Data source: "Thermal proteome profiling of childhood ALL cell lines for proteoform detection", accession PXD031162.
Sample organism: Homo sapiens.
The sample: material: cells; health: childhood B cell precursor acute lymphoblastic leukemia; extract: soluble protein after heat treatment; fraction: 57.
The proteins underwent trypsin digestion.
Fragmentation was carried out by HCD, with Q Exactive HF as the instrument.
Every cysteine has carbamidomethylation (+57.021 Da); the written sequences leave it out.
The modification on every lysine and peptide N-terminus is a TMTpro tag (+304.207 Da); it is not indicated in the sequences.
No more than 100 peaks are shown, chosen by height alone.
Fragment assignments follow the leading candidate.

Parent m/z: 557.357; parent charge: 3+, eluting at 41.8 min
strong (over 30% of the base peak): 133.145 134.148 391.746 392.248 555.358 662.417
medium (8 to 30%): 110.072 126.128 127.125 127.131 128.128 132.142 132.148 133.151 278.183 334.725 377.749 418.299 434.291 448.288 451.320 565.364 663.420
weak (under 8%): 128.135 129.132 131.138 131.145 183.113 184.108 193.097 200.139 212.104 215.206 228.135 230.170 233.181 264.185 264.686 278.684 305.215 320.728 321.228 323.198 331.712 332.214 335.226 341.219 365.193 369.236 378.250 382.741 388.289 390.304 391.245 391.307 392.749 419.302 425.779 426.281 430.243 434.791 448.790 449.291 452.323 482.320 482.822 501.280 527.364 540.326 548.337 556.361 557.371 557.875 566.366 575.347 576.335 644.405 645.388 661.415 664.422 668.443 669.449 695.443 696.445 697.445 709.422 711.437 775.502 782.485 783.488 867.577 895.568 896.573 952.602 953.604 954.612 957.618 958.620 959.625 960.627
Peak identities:
- y1 +K, 451.32
- y2 +N, 565.36
- y3 +P, 662.42
- y3(2+), 331.71
- y4 +I, 775.50
- b1 +L, 418.30
- b2 +H, 555.36
- b2(2+), 278.18
- b3 +I, 668.44
- b3(2+), 334.73
- b4 +N, 782.49
- b4(2+), 391.75
- b5 +L, 895.57
- b5(2+), 448.29
- y1-17, 434.29
- y2-17, 548.34
- y3-18, 644.41
- y3-17, 645.39
- y3-17(2+), 323.20
- b4-18(2+), 382.74
- a1, 390.30
- a2, 527.36
- a5, 867.58
- internal PN-28, 184.11
- internal IN-28, 200.14
- internal PN, 212.10
- internal IN, 228.14
- internal INL, 341.22
- internal HIN, 365.19
- imm(H), 110.07
- cleaved tag, 305.22
- reporter ion, 126.13
- reporter ion, 127.13
- reporter ion, 127.13
- reporter ion, 128.13
- reporter ion, 128.14
- reporter ion, 129.13
- reporter ion, 131.14
- reporter ion, 131.15
- reporter ion, 132.14
- reporter ion, 132.15
- reporter ion, 133.15
- reporter ion, 133.15
- reporter ion, 134.15
- b2(2+)+i, 278.68
- y3(2+)+i, 332.21
- b3(2+)+i, 335.23
- a1+i, 391.31
- b4(2+)+i, 392.25
- b4(2+)+2i, 392.75
- b1+i, 419.30
- b5(2+)+i, 448.79
- b5(2+)+2i, 449.29
- y1+i, 452.32
- b2+i, 556.36
- y2+i, 566.37
- y3+i, 663.42
- y3+2i, 664.42
- b3+i, 669.45
- b4+i, 783.49
- b5+i, 896.57
What it could be:
1. LHINLIPNK - 90%
Formula: C65[13C]14H134N16[15N]4O18
Monoisotopic mass: 1669.0536 Da
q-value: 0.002
Neutral mass: 1669.049 Da
Specificity: one end was not made by the enzyme